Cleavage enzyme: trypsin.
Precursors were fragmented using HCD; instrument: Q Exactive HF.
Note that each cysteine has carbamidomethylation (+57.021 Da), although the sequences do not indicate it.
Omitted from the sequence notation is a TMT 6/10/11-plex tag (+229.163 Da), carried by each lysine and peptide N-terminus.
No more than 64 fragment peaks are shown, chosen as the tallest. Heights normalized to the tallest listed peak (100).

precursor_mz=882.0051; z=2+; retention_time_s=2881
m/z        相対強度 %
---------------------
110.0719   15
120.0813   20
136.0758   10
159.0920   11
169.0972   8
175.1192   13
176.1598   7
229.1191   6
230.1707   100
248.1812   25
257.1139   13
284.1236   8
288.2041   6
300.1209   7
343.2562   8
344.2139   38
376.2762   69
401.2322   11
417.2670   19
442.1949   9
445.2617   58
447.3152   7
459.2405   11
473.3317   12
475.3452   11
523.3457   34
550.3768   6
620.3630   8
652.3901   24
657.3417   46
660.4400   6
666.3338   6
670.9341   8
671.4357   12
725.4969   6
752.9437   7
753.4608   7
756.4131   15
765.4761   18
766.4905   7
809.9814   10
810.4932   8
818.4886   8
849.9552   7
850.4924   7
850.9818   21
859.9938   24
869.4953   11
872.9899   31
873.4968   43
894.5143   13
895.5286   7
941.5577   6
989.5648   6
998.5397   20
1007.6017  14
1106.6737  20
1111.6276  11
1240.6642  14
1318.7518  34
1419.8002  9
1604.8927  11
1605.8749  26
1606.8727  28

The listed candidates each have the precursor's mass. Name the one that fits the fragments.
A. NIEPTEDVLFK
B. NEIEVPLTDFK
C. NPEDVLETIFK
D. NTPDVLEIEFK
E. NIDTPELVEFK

D fits best.

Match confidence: 0.99
Assigned peaks:
mz,ion
376.2762,y1
523.3457,y2
652.3901,y3
765.4761,y4
894.5143,y5
1007.6017,y6
1106.6737,y7
1318.7518,y9
1419.8002,y10
344.2139,b1
445.2617,b2
657.3417,b4
756.4131,b5
869.4953,b6
998.5397,b7
1111.6276,b8
1240.6642,b9
417.2670,a2
873.4968,precursor-NH3++
120.0813,imm. F
230.1707,intact tag